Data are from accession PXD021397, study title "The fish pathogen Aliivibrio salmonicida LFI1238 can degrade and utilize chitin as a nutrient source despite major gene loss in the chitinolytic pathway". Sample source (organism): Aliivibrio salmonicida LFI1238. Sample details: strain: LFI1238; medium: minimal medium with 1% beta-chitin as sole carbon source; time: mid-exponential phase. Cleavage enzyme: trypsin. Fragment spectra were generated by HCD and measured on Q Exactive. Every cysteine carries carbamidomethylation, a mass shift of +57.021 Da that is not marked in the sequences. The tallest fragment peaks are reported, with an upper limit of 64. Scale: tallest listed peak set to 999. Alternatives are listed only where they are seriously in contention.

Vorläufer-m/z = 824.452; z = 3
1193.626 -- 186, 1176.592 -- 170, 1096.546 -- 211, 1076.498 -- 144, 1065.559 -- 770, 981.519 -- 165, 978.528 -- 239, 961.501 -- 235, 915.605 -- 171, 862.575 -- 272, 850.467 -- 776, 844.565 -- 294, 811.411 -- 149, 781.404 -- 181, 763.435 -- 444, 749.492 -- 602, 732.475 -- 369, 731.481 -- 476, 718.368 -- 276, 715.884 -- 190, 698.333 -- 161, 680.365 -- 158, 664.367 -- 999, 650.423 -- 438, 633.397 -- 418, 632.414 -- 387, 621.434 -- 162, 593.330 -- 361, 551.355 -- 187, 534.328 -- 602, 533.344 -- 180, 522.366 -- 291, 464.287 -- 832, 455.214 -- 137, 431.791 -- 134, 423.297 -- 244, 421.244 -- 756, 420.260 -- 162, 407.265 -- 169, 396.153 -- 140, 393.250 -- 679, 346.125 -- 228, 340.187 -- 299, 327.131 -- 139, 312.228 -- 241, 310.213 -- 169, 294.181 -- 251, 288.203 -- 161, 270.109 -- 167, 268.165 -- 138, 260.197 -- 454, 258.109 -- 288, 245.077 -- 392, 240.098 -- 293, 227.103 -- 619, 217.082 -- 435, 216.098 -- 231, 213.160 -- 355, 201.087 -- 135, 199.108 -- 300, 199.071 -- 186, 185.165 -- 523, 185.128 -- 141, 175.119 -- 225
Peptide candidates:
1. QPLVLVVLATDEQSQSVAEGFLK, 99%
Mods: none | Calculated mass: 2470.3319 Da | Share of listed intensity explained: 73% | Cleavages seen: 14 of 22 | Protein: 2,3,4,5-tetrahydropyridine-2,6-dicarboxylate N-succinyltransferase (dapD, B6EGE4)
Peaks accounted for:
ion	m/z
y2	260.20
y3	407.27
y4	464.29
y5	593.33
y6	664.37
y7	763.44
y8	850.47
y9	978.53
y10	1065.56
y11	1193.63
b5	551.36
b6	650.42
b7	749.49
b8	862.58
y9-NH3	961.50
y11-NH3	1176.59
b4-H2O	420.26
b4-NH3	421.24
b5-H2O	533.34
b5-NH3	534.33
b6-H2O	632.41
b6-NH3	633.40
b7-H2O	731.48
b8-H2O	844.57
b9-H2O	915.61
internal-LA	185.13
internal-LV-CO	185.17
internal-TD-H2O	199.07
internal-AE	201.09
internal-LV	213.16
internal-QS	216.10
internal-TD	217.08
internal-EQ-H2O	240.10
internal-DE	245.08
internal-EQ	258.11
internal-PLV	310.21
internal-VLV	312.23
internal-TDE	346.13
internal-PLVL	423.30
internal-PLVLV	522.37
internal-PLVLVV	621.43